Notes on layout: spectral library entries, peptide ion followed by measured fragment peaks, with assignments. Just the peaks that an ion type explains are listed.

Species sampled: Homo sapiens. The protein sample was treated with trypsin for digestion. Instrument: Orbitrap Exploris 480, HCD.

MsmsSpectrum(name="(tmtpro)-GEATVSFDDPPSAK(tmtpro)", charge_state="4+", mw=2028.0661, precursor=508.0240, masses=[120.081,157.097,167.081,169.097,185.092,187.108,195.113,207.113,235.108,263.103,264.134,282.145,305.214,328.114,350.135,353.724,362.236,378.129,393.246,402.251,451.320,463.284,465.162,491.279,522.357,534.321,562.316,591.379,609.389,635.369,645.353,663.363,688.432,706.442,744.421,762.432,803.495,831.454,849.465], heights=[73.45,9.90,10.17,5.60,21.15,6.34,11.01,72.82,30.07,9.87,7.99,8.34,14.88,5.23,14.67,42.48,24.75,14.41,25.37,74.61,79.18,14.02,11.84,95.11,52.52,16.50,97.16,14.93,69.51,14.17,89.48,100.00,14.31,75.87,10.30,12.94,21.85,12.46,5.73], ion=["immonium F","internal PS-CO","internal PS-H2O","internal VS-H2O","internal PS","internal VS","internal PP","internal SF-CO","internal SF","internal FD","internal PPS-H2O","internal PPS","tag ion","internal DDP","internal SFD","y4++","b1","internal FDD","y5-H2O++","y5++","y1","a2","internal SFDD","b2","y2","a3","b3","y3-H2O","y3","a4","b4-H2O","b4","y4-H2O","y4","b5-H2O","b5","y5","b6-H2O","b6"])
Reliability: 99%

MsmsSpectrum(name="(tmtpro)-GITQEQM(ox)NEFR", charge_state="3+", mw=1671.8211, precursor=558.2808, masses=[112.087,120.081,158.092,175.119,212.103,230.113,240.097,258.108,305.161,305.214,322.187,362.235,447.325,451.230,475.319,548.246,548.372,565.273,576.367,648.310,704.425,712.306,776.368,905.409], heights=[10.86,22.94,14.34,74.13,10.92,7.60,10.94,8.61,7.11,27.64,41.44,100.00,34.73,9.17,83.96,6.58,10.30,23.07,34.48,23.27,13.12,10.36,26.06,20.51], ion=["immonium R-NH3","immonium F","y1-NH3","y1","internal TQ-H2O","internal TQ","internal QE-H2O","internal QE","y2-NH3","tag ion","y2","b1","a2","y3","b2","y4-NH3","a3","y4","b3","y5-CH4SO","b4","y5","y6-CH4SO","y7-CH4SO"])
Reliability: 99%